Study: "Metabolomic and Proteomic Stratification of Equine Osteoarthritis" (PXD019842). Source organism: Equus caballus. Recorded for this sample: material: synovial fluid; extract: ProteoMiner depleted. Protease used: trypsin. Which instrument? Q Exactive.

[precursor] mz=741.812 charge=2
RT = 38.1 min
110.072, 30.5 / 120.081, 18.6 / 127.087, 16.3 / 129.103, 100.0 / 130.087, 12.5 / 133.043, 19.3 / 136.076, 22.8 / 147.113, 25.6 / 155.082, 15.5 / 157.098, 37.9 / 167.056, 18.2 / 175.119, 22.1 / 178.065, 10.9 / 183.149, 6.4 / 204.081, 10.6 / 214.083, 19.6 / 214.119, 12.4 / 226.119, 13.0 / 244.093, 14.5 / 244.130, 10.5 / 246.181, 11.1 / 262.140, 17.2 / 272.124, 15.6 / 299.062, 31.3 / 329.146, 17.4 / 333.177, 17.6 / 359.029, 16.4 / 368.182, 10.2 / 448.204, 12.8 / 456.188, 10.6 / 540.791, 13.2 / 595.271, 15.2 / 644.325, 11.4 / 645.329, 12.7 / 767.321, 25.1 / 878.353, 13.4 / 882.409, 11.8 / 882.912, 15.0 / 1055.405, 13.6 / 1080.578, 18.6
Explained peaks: 147.113 y1, 262.140 y2, 333.177 y3, 448.204 y4, 595.271 y5, 767.321 y7, 1055.405 y9, 157.098 b2, 214.119 b3, 329.146 b4, 130.087 y1-NH3, 244.130 y2-H2O, 878.353 y8-NH3, 129.103 a2, 272.124 int VGD, 120.081 imm F, 133.043 imm C(cam)
Peptide call: GVGDVC(cam)QGDFDADK
Estimated probability: 0.99
PTMs: carbamidomethylation on C6
Calculated monoisotopic mass: 1481.6093 Da
Share of listed intensity explained: 51%
Bonds covered: 10 of 13
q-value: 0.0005
From protein: Cartilage oligomeric matrix protein (COMP, F6U3D3)
Position in protein: 503-516
Protein's organism: Equus caballus
Observed mass: 1481.609 Da
Cleavage: one end was not made by the enzyme